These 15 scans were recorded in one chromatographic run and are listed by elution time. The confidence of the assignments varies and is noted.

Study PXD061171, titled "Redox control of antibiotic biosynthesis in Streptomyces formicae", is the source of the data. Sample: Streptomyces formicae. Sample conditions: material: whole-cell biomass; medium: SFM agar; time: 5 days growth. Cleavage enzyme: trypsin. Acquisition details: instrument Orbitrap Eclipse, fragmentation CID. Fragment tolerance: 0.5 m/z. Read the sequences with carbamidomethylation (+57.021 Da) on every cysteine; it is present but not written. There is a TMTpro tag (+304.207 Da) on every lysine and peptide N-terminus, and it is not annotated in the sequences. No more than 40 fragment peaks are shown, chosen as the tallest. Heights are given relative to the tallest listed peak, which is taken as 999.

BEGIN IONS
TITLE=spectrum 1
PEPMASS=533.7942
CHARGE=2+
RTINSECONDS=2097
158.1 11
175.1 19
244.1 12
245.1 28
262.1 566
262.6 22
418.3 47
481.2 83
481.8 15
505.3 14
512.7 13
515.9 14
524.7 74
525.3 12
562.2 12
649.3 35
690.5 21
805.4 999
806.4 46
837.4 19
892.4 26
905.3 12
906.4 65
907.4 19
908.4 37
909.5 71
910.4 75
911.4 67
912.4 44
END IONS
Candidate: LSGQDSR (99%)
Labelled peaks: 245.1 = y2-NH3 | 262.1 = y2 | 418.3 = b1 | 524.7 = p-H2O++ | 649.3 = y6 | 690.5 = b4 | 805.4 = b5 | 806.4 = b5 M+1 | 892.4 = b6

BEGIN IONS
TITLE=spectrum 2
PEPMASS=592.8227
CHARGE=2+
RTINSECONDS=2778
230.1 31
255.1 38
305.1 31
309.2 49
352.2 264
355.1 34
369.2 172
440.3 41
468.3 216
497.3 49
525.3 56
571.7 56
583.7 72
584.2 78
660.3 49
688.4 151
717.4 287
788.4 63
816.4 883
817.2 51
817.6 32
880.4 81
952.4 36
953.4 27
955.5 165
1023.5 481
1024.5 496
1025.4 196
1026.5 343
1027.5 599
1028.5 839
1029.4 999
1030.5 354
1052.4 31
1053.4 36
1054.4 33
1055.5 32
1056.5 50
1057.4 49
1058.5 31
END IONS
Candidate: YGYQPPR (99%)
Labelled peaks: 255.1 = y2-NH3 | 352.2 = y3-NH3 | 369.2 = y3 | 440.3 = a1 | 468.3 = b1 | 525.3 = b2 | 583.7 = p-H2O++ | 688.4 = b3 | 717.4 = y6 | 788.4 = a4 | 816.4 = b4 | 817.2 = b4 M+1

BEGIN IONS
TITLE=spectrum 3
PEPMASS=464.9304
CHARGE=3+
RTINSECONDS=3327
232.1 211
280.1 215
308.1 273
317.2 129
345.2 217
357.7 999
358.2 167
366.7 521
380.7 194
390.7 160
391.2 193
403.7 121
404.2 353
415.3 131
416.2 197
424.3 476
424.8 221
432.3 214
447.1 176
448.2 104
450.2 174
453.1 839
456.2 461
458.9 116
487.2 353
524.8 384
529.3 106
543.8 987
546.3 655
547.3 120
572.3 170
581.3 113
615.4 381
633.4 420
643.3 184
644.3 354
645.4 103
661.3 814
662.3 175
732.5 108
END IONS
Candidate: VAASVDNSLGR (99%)
Labelled peaks: 232.1 = y2 | 345.2 = y3 | 357.7 = b5-H2O++ | 366.7 = b5++ | 380.7 = y7++ | 404.2 = b1 | 424.3 = y8++ or b6++ | 432.3 = y4 | 458.9 = p-H2O+++ | 524.8 = b8++ | 546.3 = y5 or b3 | 572.3 = b9-H2O++ | 581.3 = b9++ | 615.4 = b4-H2O | 633.4 = b4 | 643.3 = y6-H2O | 661.3 = y6 | 662.3 = y6 M+1 | 732.5 = b5

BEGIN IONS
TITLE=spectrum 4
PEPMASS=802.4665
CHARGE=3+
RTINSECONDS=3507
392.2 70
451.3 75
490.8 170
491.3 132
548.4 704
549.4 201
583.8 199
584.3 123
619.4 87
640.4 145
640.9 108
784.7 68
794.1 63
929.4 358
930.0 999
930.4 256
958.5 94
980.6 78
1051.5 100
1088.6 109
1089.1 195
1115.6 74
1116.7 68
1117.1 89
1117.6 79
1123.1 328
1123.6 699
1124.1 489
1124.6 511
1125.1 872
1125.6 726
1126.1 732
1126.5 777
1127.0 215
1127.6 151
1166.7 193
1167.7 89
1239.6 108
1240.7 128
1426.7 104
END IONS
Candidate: SVQNTYEIGEKPK (99%)
Labelled peaks: 392.2 = b1 | 451.3 = y1 | 491.3 = b2 | 548.4 = y2 | 549.4 = y2 M+1 | 583.8 = y5++ | 619.4 = b3 | 640.4 = y6++ | 930.0 = b11++ | 958.5 = y11++ | 980.6 = y3 | 1126.5 = b7 | 1166.7 = y5 | 1167.7 = y5 M+1 | 1239.6 = b8

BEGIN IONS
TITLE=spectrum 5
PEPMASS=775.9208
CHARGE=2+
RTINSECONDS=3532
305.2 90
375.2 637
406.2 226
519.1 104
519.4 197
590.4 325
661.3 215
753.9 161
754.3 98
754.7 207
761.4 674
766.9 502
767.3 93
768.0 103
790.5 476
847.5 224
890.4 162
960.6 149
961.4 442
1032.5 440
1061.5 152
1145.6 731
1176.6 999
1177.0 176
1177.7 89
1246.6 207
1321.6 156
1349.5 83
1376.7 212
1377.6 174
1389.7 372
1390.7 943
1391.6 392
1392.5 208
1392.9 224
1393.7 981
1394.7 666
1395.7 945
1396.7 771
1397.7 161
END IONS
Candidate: TLAAEGLTDAER (99%)
Labelled peaks: 375.2 = y3 | 406.2 = b1 | 519.4 = b2 | 590.4 = b3 | 661.3 = b4 | 761.4 = y7 | 766.9 = p-H2O++ | 790.5 = b5 | 847.5 = b6 | 890.4 = y8 | 960.6 = b7 | 961.4 = y9 | 1032.5 = y10 | 1061.5 = b8 | 1145.6 = y11 | 1176.6 = b9 | 1376.7 = b11 | 1377.6 = b11 M+1

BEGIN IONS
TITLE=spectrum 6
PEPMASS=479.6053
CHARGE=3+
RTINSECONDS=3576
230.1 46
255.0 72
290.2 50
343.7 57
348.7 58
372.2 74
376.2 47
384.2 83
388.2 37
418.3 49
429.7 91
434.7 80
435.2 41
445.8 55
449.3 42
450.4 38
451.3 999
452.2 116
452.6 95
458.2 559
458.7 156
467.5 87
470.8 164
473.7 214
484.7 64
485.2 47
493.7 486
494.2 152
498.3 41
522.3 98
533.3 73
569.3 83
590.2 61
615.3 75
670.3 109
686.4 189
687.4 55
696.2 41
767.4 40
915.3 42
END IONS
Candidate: YFAGDGAK (99%)
Labelled peaks: 290.2 = y3++ | 372.2 = b4++ | 376.2 = y5++ | 429.7 = b5++ | 449.3 = b6-H2O++ | 451.3 = y1 | 452.2 = y1 M+1 | 458.2 = b6++ | 473.7 = p-H2O+++ | 493.7 = b7++ | 522.3 = y2 | 615.3 = b2 | 686.4 = b3 | 687.4 = b3 M+1 | 915.3 = b6

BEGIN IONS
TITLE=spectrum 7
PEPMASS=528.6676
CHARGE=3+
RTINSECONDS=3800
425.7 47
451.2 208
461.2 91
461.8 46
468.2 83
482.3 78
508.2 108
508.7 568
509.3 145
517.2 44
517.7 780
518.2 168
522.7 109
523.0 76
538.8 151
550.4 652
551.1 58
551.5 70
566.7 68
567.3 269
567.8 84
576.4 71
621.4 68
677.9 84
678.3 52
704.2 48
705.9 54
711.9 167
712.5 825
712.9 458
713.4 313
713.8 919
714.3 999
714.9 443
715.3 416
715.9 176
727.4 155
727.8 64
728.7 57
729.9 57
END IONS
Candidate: FRQNLLGK (90%)
Labelled peaks: 425.7 = b4++ | 451.2 = y1 | 482.3 = b5++ | 508.2 = y2 | 522.7 = p-H2O+++ | 538.8 = b6++ | 567.8 = b7++ | 621.4 = y3

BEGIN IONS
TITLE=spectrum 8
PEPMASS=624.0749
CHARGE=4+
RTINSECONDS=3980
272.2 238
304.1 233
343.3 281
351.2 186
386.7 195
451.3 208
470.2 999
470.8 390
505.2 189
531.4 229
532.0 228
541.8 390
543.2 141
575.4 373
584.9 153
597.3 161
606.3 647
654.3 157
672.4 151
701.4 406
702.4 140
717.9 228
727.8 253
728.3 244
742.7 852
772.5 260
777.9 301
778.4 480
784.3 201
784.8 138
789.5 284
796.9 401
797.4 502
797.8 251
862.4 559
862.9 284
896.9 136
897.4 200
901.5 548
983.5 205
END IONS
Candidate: AEPVAEPVADEAAPAVEEAAPR (90%)
Labelled peaks: 272.2 = y2 | 343.3 = y3 | 351.2 = b4++ | 451.3 = b6++ | 470.2 = y9++ | 505.2 = b2 | 543.2 = y5 | 584.9 = b9++ | 606.3 = y12++ | 654.3 = y6-H2O or y13-H2O++ | 672.4 = y6 | 701.4 = b4 | 702.4 = b4 M+1 | 742.7 = b12++ | 772.5 = b5 | 778.4 = b13++ | 797.4 = y16++ | 862.4 = b15++ | 896.9 = y18++ | 901.5 = b6

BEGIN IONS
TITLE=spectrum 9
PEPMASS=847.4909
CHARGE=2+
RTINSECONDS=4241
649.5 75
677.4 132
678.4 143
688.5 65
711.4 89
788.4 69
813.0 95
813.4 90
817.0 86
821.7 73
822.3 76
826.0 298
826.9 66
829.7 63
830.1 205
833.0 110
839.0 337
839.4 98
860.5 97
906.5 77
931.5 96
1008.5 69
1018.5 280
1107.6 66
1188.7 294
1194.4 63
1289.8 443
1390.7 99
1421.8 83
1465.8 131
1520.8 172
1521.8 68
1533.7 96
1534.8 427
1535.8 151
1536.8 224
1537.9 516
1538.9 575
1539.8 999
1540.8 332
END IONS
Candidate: TTGLSAATVSNIVR (60%)
Labelled peaks: 649.5 = a4 | 677.4 = b4 | 788.4 = y7 | 839.0 = p-H2O++ | 839.4 = p-NH3++ | 906.5 = b7 | 1289.8 = b11-H2O

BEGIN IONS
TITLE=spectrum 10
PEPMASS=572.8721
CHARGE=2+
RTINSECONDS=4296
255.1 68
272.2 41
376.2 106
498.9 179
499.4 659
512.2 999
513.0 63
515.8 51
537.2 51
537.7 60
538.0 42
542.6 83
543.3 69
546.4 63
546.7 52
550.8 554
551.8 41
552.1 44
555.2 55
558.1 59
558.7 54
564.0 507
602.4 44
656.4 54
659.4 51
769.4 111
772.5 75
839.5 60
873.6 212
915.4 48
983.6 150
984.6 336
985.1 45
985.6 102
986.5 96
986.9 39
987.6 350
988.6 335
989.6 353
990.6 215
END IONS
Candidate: ALLGLTPR (99%)
Labelled peaks: 255.1 = y2-NH3 | 272.2 = y2 | 376.2 = b1 | 543.3 = y5 | 564.0 = p-H2O++ | 602.4 = b3 | 656.4 = y6 | 659.4 = b4 | 769.4 = y7 | 772.5 = b5 | 873.6 = b6

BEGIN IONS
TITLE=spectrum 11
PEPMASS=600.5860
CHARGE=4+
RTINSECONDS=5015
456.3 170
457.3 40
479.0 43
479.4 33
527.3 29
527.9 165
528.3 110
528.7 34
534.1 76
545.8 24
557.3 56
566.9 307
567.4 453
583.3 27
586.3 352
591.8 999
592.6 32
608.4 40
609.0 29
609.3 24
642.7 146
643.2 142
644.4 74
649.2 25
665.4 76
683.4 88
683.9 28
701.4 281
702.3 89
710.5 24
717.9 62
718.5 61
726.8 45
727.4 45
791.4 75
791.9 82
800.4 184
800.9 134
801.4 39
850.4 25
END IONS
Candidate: LLEHPDVSAVSFVGSTPIAR (90%)
Labelled peaks: 456.3 = y4 | 457.3 = y4 M+1 | 557.3 = y5 | 567.4 = y11++ | 683.4 = b10++ or y7-H2O | 701.4 = y7 | 702.3 = y7 M+1 | 791.9 = b12-H2O++ or b12-NH3++ | 800.4 = y8 | 800.9 = b12++

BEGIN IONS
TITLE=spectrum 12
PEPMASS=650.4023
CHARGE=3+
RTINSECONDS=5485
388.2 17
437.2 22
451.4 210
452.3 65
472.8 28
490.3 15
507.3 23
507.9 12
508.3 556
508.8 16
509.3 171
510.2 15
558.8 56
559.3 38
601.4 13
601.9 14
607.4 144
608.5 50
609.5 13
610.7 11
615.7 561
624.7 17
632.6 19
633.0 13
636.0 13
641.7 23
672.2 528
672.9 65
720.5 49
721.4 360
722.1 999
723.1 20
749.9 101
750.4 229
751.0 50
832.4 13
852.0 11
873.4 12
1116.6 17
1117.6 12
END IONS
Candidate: IGAEVVAGDILVGK (90%)
Labelled peaks: 451.4 = y1 | 452.3 = y1 M+1 | 472.8 = b7++ | 508.3 = y2 | 558.8 = b9++ | 607.4 = y3 | 608.5 = y3 M+1 | 615.7 = b10++ | 672.2 = b11++ | 720.5 = y4 | 721.4 = b12++ | 750.4 = b13++ | 1116.6 = b9 | 1117.6 = b9 M+1

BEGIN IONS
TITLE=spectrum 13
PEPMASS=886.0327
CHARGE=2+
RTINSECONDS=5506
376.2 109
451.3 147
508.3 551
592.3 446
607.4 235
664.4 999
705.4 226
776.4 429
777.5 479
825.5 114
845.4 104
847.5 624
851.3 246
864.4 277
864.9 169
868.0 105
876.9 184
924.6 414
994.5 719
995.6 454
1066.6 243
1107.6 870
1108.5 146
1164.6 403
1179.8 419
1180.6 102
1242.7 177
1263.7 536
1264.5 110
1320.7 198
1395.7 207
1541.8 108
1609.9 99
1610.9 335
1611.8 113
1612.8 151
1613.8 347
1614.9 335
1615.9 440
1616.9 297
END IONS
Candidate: ATDLAAFIGVGK (99%)
Labelled peaks: 376.2 = b1 | 451.3 = y1 | 508.3 = y2 | 592.3 = b3 | 607.4 = y3 | 664.4 = y4 | 705.4 = b4 | 776.4 = b5 | 777.5 = y5 | 847.5 = b6 | 876.9 = p-H2O++ | 924.6 = y6 | 994.5 = b7 | 995.6 = y7 | 1066.6 = y8 | 1107.6 = b8 | 1108.5 = b8 M+1 | 1164.6 = b9 | 1179.8 = y9 | 1180.6 = y9 M+1 | 1263.7 = b10 | 1264.5 = b10 M+1 | 1320.7 = b11 | 1395.7 = y11

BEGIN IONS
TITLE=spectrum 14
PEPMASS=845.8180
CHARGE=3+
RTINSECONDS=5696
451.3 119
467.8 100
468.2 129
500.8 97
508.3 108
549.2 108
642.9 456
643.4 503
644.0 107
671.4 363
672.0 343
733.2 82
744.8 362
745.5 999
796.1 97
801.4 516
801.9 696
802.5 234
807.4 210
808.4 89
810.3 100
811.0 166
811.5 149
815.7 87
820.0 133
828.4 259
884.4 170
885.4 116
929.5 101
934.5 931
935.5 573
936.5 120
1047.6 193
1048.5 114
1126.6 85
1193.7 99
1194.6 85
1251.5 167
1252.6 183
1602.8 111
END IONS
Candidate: GNILQVAGQVGFLPAEEGK (90%)
Labelled peaks: 451.3 = y1 | 467.8 = y6++ | 500.8 = b7++ | 508.3 = y2 | 642.9 = b10++ | 671.4 = b11++ | 744.8 = b12++ | 801.9 = b13++ | 929.5 = b6 | 934.5 = y6 | 935.5 = y6 M+1 | 1047.6 = y7 | 1048.5 = y7 M+1 | 1251.5 = y9

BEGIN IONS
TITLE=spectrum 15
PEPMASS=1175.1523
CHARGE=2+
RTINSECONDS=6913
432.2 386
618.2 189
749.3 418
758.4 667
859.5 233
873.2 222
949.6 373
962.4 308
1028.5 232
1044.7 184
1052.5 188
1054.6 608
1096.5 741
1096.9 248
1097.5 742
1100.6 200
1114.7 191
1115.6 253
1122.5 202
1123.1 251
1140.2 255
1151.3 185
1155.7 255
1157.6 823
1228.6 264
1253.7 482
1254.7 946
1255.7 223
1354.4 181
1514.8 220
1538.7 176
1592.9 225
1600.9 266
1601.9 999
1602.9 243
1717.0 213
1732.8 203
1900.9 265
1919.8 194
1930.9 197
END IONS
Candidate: DTLDSLFPGLLDSVLAAAAR (90%)
Labelled peaks: 749.3 = b4 | 758.4 = y8 | 873.2 = y9 | 949.6 = b6 | 1096.5 = b7 | 1253.7 = y13 | 1600.9 = y16